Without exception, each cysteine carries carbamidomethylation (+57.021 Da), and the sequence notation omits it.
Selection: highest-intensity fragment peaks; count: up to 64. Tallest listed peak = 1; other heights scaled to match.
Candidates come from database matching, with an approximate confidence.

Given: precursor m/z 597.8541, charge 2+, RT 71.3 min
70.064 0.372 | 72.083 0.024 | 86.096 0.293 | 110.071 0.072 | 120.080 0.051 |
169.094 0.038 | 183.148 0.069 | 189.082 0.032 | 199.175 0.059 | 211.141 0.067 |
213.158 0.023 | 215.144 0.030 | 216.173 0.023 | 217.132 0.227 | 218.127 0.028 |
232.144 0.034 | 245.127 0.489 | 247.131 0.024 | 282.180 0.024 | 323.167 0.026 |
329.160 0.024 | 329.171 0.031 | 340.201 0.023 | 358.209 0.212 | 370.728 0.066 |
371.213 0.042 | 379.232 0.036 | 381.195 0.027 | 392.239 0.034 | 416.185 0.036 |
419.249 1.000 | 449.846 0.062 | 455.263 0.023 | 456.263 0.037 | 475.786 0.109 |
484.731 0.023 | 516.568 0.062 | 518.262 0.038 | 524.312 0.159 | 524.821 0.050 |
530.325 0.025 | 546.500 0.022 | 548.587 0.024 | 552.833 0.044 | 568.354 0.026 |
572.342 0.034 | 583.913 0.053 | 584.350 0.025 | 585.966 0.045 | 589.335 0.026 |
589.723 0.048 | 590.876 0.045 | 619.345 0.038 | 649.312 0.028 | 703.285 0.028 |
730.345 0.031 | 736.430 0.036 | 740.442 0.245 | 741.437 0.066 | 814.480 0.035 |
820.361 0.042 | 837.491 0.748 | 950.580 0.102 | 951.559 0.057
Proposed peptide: FPLPPAIINGR - 99%
Modified residues: none; Formula: C57H91N15O13; Theoretical neutral mass: 1193.6921 Da; Error: +1.3 ppm; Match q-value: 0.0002; Source protein: Catalase (A0A6G8IRL7); Neutral mass: 1193.694 Da
Fragment matches:
70.06,imm P
86.10,imm L/I
120.08,imm F
183.15,int PL-CO
211.14,int PL
217.13,a2
232.14,y2
245.13,b2
282.18,int PAI
329.16,y3-NH3
340.20,b3-H2O
358.21,b3
370.73,y7 2+
379.23,int LPPA
419.25,y8 2+
455.26,b4
475.79,y9 2+
524.31,y10 2+
572.34,y5
589.34,precursor-NH3 2+
736.43,b7
740.44,y7
837.49,y8
950.58,y9

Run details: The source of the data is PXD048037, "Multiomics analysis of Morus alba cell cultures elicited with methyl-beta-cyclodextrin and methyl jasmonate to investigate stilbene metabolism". The sample analysed here came from Morus alba. The sample: material: suspension culture cells; extract: total protein, phenol extraction, tryptic digest. The protein sample was treated with trypsin for digestion. Tandem mass spectra were obtained on 6550 iFunnel Q-TOF LC/MS by means of CID fragmentation.